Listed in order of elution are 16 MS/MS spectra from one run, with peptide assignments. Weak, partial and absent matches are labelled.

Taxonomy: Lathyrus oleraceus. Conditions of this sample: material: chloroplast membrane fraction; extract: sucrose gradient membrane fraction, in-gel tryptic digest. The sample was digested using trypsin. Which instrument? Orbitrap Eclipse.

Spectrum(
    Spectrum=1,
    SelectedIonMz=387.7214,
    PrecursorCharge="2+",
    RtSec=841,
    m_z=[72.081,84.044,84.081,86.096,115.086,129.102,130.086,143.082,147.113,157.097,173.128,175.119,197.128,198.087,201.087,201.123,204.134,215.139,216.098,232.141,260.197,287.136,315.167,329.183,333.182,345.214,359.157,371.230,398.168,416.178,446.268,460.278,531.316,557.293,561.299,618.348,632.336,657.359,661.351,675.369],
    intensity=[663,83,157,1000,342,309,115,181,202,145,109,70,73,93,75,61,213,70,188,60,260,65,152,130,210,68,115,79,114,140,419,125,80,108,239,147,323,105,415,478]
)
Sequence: VGSAAQ(+0.98)IK
Est. probability: 90%
Runners-up: VGSAAQ(+0.98)LK (10%)
Explained peaks, taking the likeliest candidate: 86.096 [imm L/I] | 72.081 [imm V] | 675.369 [y7] | 115.086 [AA-CO internal] | 129.102 [a2] | 260.197 [y2] | 147.113 [y1] | 216.098 [GSA internal] | 143.082 [AA internal] | 84.081 [imm K-NH3] | 315.167 [b4] | 618.348 [y6] | 157.097 [b2] | 329.183 [y7-H2O²⁺] | 460.278 [y4] | 359.157 [SAAQ(+0.98) internal] | 130.086 [y1-NH3] | 657.359 [y7-H2O] | 198.087 [GSA-H2O internal] | 531.316 [y5] | 371.230 [y3-H2O] | 201.087 [AQ(+0.98) internal] | 287.136 [GSAA internal]

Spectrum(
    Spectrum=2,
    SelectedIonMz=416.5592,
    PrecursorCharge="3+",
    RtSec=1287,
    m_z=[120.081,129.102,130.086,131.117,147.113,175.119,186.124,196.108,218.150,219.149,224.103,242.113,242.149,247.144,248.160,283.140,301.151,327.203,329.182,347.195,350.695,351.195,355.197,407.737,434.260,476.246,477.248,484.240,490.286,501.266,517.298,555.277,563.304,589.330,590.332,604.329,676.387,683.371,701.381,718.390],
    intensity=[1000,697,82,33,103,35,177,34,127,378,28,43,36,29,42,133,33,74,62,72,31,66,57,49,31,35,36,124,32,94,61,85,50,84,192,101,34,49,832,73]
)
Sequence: FVN(+0.98)GKPSGIEAK
Est. probability: 95%
Source protein: Photosystem II reaction center Psb28 protein (KIW84_061754, A0A9D5A4L6)
Position in protein: 142-153
Explained peaks: 120.081 [imm F] | 701.381 [y7] | 129.102 [y1-H2O] | 219.149 [a2] | 186.124 [GK internal] | 218.150 [y2] | 484.240 [PSGIE internal] | 147.113 [y1] | 604.329 [y6] | 501.266 [y10²⁺] | 555.277 [PSGIEA internal] | 130.086 [y1-NH3] | 347.195 [y3] | 351.195 [y7²⁺] | 329.182 [y3-H2O] | 517.298 [y5] | 355.197 [PSGI internal] | 683.371 [y7-H2O] | 242.113 [PSG internal] | 301.151 [N(+0.98)GK internal] | 247.144 [b2] | 224.103 [PSG-H2O internal]

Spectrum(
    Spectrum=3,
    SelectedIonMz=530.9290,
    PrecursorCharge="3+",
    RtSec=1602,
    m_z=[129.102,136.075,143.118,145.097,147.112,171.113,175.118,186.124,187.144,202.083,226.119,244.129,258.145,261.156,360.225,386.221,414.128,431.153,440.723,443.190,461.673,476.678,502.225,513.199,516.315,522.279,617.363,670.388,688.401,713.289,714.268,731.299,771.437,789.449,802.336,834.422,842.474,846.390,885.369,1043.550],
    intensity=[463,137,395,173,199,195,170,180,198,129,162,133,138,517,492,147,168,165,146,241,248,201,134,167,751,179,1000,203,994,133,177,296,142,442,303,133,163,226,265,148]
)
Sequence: SNN(+0.98)NVSNATATGVVNK
Est. probability: 45%
Runners-up: SNNN(+0.98)VSNATATGVVNK (45%); SN(+0.98)NNVSNATATGVVNK (10%)
Explained peaks, taking the likeliest candidate: 617.363 [y6] | 688.401 [y7] | 516.315 [y5] | 261.156 [y2] | 360.225 [y3] | 129.102 [y1-H2O] | 789.449 [y8] | 802.336 [b8] | 731.299 [b7] | 885.369 [b9-H2O] | 443.190 [NN(+0.98)NV internal] | 670.388 [y7-H2O] | 147.112 [y1] | 522.279 [y11-H2O²⁺] | 714.268 [b7-NH3] | 414.128 [b4-NH3] | 513.199 [b5-NH3] | 431.153 [b4] | 842.474 [y9-H2O] | 1043.550 [y11-H2O] | 386.221 [y8-H2O²⁺] | 771.437 [y8-H2O] | 258.145 [TGV internal] | 713.289 [b7-H2O] | 244.129 [y2-NH3] | 202.083 [b2]

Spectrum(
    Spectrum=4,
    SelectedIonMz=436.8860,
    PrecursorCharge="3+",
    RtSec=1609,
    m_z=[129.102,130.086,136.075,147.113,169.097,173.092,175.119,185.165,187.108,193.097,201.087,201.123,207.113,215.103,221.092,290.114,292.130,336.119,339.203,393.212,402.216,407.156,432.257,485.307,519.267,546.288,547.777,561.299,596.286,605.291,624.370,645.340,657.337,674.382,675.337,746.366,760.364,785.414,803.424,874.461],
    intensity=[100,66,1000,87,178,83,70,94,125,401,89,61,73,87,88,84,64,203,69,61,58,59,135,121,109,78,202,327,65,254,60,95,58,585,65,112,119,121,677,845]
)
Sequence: VN(+0.98)GYAEIEREK
Est. probability: 99%
Source protein: ATP synthase subunit b, chloroplastic (atpF, P08214)
Position in protein: 86-96
Explained peaks: 136.075 [imm Y] | 874.461 [y7] | 803.424 [y6] | 674.382 [y5] | 193.097 [GY-CO internal] | 561.299 [y4] | 605.291 [y10²⁺] | 336.119 [N(+0.98)GY internal] | 547.777 [y9²⁺] | 432.257 [y3] | 187.108 [a2] | 785.414 [y6-H2O] | 519.267 [y8²⁺] | 129.102 [y1-H2O] | 201.087 [AE internal] | 221.092 [GY internal] | 147.113 [y1] | 215.103 [b2] | 173.092 [AE-CO internal] | 130.086 [y1-NH3] | 596.286 [y10-H2O²⁺] | 292.130 [GYA internal] | 393.212 [y6-H2O²⁺] | 407.156 [N(+0.98)GYA internal] | 402.216 [y6²⁺]

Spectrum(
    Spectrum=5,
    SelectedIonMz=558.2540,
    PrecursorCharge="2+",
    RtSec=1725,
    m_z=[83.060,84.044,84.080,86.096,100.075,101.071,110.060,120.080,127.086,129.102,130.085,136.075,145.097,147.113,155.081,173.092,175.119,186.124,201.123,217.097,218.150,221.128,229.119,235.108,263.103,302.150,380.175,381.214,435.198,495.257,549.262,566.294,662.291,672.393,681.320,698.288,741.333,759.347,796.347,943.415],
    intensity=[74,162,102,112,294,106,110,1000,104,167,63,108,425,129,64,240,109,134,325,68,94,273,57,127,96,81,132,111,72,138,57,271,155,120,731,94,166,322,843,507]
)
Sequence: ATFDN(+0.98)ANYAK
Est. probability: 99%
Source protein: Sedoheptulose-1,7-bisphosphatase, chloroplastic (KIW84_053711, A0A9D4WVP7)
Position in protein: 261-270
Explained peaks: 120.080 [imm F] | 796.347 [y7] | 681.320 [y6] | 943.415 [y8] | 145.097 [a2] | 201.123 [y2-NH3] | 566.294 [y5] | 173.092 [b2] | 129.102 [y1-H2O] | 495.257 [y4] | 147.113 [y1] | 235.108 [YA internal] | 381.214 [y3] | 136.075 [imm Y] | 84.080 [imm K-NH3] | 263.103 [FD internal] | 218.150 [y2] | 302.150 [b3-H2O] | 155.081 [b2-H2O] | 130.085 [y1-NH3] | 549.262 [y5-NH3]

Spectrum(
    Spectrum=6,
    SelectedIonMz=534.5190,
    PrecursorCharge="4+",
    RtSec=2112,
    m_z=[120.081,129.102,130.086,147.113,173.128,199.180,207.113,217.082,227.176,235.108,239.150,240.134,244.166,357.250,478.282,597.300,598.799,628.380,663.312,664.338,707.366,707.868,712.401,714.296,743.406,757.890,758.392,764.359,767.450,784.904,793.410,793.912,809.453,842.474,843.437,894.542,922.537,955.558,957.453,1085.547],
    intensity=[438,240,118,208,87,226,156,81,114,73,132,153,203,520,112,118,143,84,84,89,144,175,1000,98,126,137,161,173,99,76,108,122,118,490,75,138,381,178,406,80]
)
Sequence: FSSQ(+0.98)VATSIQKPDEDEKPK
Est. probability: 45%
Runners-up: FSSQVATSIQ(+0.98)KPDEDEKPK (25%); FSSQVATSIQKPDEDEKPK isolated at M+1 (5%)
Explained peaks, taking the likeliest candidate: 120.081 [imm F] | 957.453 [y8] | 129.102 [y1-H2O] | 147.113 [y1] | 244.166 [y2] | 707.868 [y12²⁺ isotope] | 758.392 [y13²⁺ isotope] | 207.113 [a2] | 707.366 [y12²⁺] | 598.799 [y10-NH3²⁺] | 757.890 [y13²⁺] | 793.912 [y14²⁺ isotope] | 130.086 [y1-NH3] | 793.410 [y14²⁺] | 714.296 [PDEDEK internal] | 1085.547 [y9] | 235.108 [b2]

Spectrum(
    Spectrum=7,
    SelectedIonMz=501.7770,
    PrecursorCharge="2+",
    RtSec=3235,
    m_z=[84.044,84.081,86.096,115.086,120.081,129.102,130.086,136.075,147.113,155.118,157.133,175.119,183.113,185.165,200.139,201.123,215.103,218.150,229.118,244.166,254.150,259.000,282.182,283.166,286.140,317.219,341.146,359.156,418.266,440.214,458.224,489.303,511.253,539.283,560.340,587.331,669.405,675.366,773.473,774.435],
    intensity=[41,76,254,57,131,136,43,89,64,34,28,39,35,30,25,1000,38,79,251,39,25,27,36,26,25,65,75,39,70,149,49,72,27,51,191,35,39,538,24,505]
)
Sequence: N(+0.98)LVDAATVAK
Est. probability: 98%
Explained peaks: 201.123 [a2] | 675.366 [y7] | 774.435 [y8] | 86.096 [imm L/I] | 229.118 [b2] | 560.340 [y6] | 129.102 [y1-H2O] | 218.150 [y2] | 84.081 [imm K-NH3] | 489.303 [y5] | 418.266 [y4] | 317.219 [y3] | 147.113 [y1] | 130.086 [y1-NH3] | 359.156 [DAAT internal] | 215.103 [VD internal] | 286.140 [VDA internal] | 200.139 [y2-H2O]

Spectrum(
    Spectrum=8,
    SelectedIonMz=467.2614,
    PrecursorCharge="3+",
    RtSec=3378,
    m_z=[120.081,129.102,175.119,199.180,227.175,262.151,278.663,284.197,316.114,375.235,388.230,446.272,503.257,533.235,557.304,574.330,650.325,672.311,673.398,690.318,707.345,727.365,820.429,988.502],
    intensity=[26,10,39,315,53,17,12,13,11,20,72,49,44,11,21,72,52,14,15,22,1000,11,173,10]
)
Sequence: IIGQDEAVQAISR
Est. probability: 90%
Explained peaks: 199.180 [a2] | 574.330 [y5] | 227.175 [b2] | 446.272 [y4] | 175.119 [y1] | 557.304 [y5-NH3] | 375.235 [y3] | 262.151 [y2] | 673.398 [y6] | 284.197 [b3] | 278.663 [y5-H2O²⁺] | 727.365 [b7] | 316.114 [DEA internal] | 988.502 [y9]

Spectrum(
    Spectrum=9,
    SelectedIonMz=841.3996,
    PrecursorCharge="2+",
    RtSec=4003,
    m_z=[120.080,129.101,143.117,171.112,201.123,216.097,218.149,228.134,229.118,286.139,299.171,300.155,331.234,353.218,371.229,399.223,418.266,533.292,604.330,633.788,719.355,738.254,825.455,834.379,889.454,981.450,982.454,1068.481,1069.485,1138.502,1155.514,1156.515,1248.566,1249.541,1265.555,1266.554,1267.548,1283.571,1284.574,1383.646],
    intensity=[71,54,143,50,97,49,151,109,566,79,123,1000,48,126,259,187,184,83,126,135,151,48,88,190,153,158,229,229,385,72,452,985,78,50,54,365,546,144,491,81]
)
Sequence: LN(+0.98)AVQSSFDDADSIAK
Est. probability: 98%
Source protein: NAD(P)-binding domain-containing protein (KIW84_075688, A0A9D4ZZT6)
Position in protein: 166-181
Explained peaks: 300.155 [b3] | 229.118 [b2] | 1267.548 [y12-NH3 isotope] | 1155.514 [y11] | 1266.554 [y12-NH3] | 371.229 [a4] | 1068.481 [y10] | 834.379 [y8] | 399.223 [b4] | 418.266 [y4] | 981.450 [y9] | 218.149 [y2] | 719.355 [y7] | 1283.571 [y12] | 143.117 [AV-CO internal] | 604.330 [y6] | 299.171 [AVQ internal] | 228.134 [VQ internal] | 201.123 [a2] | 533.292 [y5] | 286.139 [N(+0.98)AV internal] | 120.080 [imm F] | 129.101 [y1-H2O] | 1265.555 [y12-H2O] | 171.112 [AV internal] | 216.097 [QS internal] | 331.234 [y3]

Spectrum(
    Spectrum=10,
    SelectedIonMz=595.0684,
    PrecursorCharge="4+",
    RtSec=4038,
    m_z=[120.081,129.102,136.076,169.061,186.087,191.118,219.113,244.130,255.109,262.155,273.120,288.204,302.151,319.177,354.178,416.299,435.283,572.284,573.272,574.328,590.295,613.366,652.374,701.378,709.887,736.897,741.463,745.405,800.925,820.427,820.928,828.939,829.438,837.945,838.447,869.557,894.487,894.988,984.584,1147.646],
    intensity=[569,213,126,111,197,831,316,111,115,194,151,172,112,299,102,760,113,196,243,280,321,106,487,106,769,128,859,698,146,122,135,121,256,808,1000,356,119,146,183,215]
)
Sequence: AFVGNTIGQAN(+0.98)GVYDKPLDLRK
Est. probability: 99%
Source protein: Thylakoid lumenal 17.4 kDa protein (KIW84_052352, A0A9D4WPU8)
Position in protein: 100-121
Explained peaks: 838.447 [y15²⁺ isotope] | 741.463 [y6] | 191.118 [a2] | 837.945 [y15²⁺] | 709.887 [y12²⁺] | 416.299 [y3] | 745.405 [y13²⁺] | 120.081 [imm F] | 652.374 [y11²⁺] | 869.557 [y7] | 590.295 [b6] | 219.113 [b2] | 574.328 [y9²⁺] | 829.438 [y15-NH3²⁺] | 573.272 [b6-NH3] | 1147.646 [y9] | 129.102 [y1-H2O] | 186.087 [GQ internal] | 572.284 [b6-H2O] | 984.584 [y8] | 273.120 [GNT internal] | 800.925 [y14-NH3²⁺] | 894.988 [y16²⁺ isotope] | 736.897 [y13-NH3²⁺] | 136.076 [imm Y] | 828.939 [y15-H2O²⁺] | 894.487 [y16²⁺] | 255.109 [GNT-H2O internal] | 435.283 [y7²⁺] | 244.130 [DK internal] | 701.378 [y12-NH3²⁺]

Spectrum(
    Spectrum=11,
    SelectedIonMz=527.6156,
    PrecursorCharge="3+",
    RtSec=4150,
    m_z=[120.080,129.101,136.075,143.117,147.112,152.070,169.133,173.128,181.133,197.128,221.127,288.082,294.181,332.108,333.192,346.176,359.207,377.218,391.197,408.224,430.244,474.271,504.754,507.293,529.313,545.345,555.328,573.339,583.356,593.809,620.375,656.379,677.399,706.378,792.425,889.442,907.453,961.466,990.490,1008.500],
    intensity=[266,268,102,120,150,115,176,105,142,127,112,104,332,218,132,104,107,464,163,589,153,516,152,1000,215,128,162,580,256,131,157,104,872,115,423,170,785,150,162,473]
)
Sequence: KTFPVTN(+0.98)DGLVNFK
Est. probability: 99%
Source protein: Outer envelope pore protein 21, chloroplastic (OEP21, Q9SM57)
Position in protein: 91-104
Explained peaks: 507.293 [y4] | 677.399 [y6] | 907.453 [y8] | 408.224 [y3] | 573.339 [b5] | 474.271 [b4] | 1008.500 [y9] | 377.218 [b3] | 792.425 [y7] | 294.181 [y2] | 129.101 [y1-H2O] | 120.080 [imm F] | 332.108 [TN(+0.98)D internal] | 169.133 [PV-CO internal] | 889.442 [y8-H2O] | 391.197 [y3-NH3] | 555.328 [b5-H2O] | 990.490 [y9-H2O] | 620.375 [y5] | 504.754 [y9²⁺] | 961.466 [b9] | 147.112 [y1] | 593.809 [y11-H2O²⁺] | 545.345 [a5] | 197.128 [PV internal] | 359.207 [b3-H2O] | 656.379 [b6-H2O] | 288.082 [N(+0.98)DG internal] | 346.176 [TFP internal]

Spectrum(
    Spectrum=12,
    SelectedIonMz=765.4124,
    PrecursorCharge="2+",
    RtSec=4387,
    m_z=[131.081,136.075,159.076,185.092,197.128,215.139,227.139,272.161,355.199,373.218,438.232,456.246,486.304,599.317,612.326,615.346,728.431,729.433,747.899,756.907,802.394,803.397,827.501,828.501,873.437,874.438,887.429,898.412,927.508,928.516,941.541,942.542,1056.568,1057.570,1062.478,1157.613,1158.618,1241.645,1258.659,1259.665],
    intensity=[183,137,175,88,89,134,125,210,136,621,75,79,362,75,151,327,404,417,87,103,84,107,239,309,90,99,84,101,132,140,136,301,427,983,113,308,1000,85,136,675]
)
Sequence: SALTTN(+0.98)NVIELPTR
Est. probability: 90%
Runners-up: SALTTNN(+0.98)VIELPTR (10%)
Source protein: Protein hhl1 (KIW84_052824, A0A9D4WT78)
Position in protein: 173-186
Explained peaks, taking the likeliest candidate: 373.218 [y3] | 1056.568 [y9] | 728.431 [y6] | 486.304 [y4] | 615.346 [y5] | 1157.613 [b11] | 827.501 [y7] | 272.161 [b3] | 131.081 [a2] | 159.076 [b2] | 355.199 [b4-H2O] | 941.541 [y8] | 1258.659 [y11] | 215.139 [LT internal] | 197.128 [LT-H2O internal] | 1241.645 [y11-NH3] | 802.394 [b8] | 456.246 [b5-H2O]

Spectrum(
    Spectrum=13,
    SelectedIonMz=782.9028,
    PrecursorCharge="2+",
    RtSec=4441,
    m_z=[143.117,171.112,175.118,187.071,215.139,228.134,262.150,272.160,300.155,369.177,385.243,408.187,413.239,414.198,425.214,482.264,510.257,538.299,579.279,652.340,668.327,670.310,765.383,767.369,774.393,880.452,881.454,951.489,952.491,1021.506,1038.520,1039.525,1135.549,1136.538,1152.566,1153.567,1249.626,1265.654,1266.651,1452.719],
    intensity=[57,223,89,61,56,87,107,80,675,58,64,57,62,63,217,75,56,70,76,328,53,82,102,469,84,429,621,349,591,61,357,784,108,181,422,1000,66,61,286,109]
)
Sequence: IGQ(+0.98)LNSAIDNIYSR
Est. probability: 99%
Source protein: Uncharacterized protein (KIW84_024496, A0A9D5B7S8)
Position in protein: 138-151
Explained peaks: 300.155 [b3] | 767.369 [y6] | 880.452 [y7] | 1152.566 [y10] | 1038.520 [y9] | 951.489 [y8] | 652.340 [y5] | 171.112 [b2] | 425.214 [y3] | 262.150 [y2] | 175.118 [y1] | 228.134 [LN internal] | 774.393 [p-NH3²⁺] | 272.160 [a3] | 538.299 [y4] | 385.243 [a4] | 414.198 [GQ(+0.98)LN internal] | 413.239 [b4] | 1265.654 [y11] | 187.071 [GQ(+0.98) internal] | 408.187 [y3-NH3] | 143.117 [a2] | 510.257 [b5-NH3] | 668.327 [b7-NH3]

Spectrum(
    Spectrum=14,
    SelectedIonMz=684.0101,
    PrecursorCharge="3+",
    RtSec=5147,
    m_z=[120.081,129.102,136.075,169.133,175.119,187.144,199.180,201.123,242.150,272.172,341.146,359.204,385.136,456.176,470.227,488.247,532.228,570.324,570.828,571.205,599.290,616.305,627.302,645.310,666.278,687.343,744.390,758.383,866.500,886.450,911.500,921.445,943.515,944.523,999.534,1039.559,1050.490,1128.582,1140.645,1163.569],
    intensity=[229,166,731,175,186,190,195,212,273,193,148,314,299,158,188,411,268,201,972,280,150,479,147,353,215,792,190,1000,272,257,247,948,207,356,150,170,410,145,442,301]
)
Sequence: LSSDEILQLEYAAQESPR isolated at M+1
Est. probability: 99%
Source protein: Pyridoxine 4-dehydrogenase (KIW84_052299, A0A9D4WPL1)
Position in protein: 333-350
Explained peaks: 921.445 [y8] | 687.343 [y6] | 136.075 [imm Y] | 616.305 [y5] | 488.247 [y4] | 1050.490 [y9] | 645.310 [b6] | 359.204 [y3] | 1163.569 [y10] | 242.150 [LQ internal] | 532.228 [b5] | 886.450 [b8] | 201.123 [b2] | 272.172 [y2] | 175.119 [y1] | 999.534 [b9] | 627.302 [b6-H2O] | 1128.582 [b10]

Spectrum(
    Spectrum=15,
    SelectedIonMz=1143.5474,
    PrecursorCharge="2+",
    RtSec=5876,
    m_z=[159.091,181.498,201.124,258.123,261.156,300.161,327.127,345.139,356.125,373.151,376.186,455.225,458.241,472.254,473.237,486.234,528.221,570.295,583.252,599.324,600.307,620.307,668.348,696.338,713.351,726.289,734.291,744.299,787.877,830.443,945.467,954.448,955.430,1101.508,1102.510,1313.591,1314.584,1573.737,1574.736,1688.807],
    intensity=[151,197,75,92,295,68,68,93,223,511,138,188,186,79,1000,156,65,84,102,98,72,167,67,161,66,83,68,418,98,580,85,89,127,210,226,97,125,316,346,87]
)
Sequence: WADILNPGC(+57.02)VNTDPIFPN(+0.98)NK
Est. probability: 95%
Source protein: Chlorophyll a-b binding protein, chloroplastic (lhaB, Q41038)
Position in protein: 168-187
Explained peaks: 473.237 [y4] | 830.443 [y7] | 373.151 [b3] | 1574.736 [y14 isotope] | 1573.737 [y14] | 261.156 [y2] | 455.225 [y4-H2O] | 458.241 [a4] | 620.307 [y5] | 696.338 [b6-NH3] | 486.234 [b4] | 159.091 [imm W] | 376.186 [y3] | 599.324 [b5] | 258.123 [b2] | 945.467 [y8] | 570.295 [PIFPN(+0.98) internal] | 713.351 [b6] | 528.221 [PGC(+57.02)VN internal]

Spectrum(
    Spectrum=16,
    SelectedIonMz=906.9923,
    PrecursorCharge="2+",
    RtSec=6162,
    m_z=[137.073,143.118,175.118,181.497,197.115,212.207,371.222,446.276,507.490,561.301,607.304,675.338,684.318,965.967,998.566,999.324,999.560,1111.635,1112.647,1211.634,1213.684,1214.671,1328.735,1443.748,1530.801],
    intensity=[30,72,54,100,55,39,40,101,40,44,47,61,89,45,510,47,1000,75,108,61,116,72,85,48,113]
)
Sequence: GLLSDN(+0.98)TLPLLNDSALR
Est. probability: 30%
Runners-up: GLLSDNTLPLLN(+0.98)DSALR (25%)
Explained peaks, taking the likeliest candidate: 998.566 [y9] | 446.276 [y4] | 684.318 [b7-H2O] | 1111.635 [y10] | 143.118 [a2] | 675.338 [y6] | 175.118 [y1] | 561.301 [y5] | 371.222 [b4]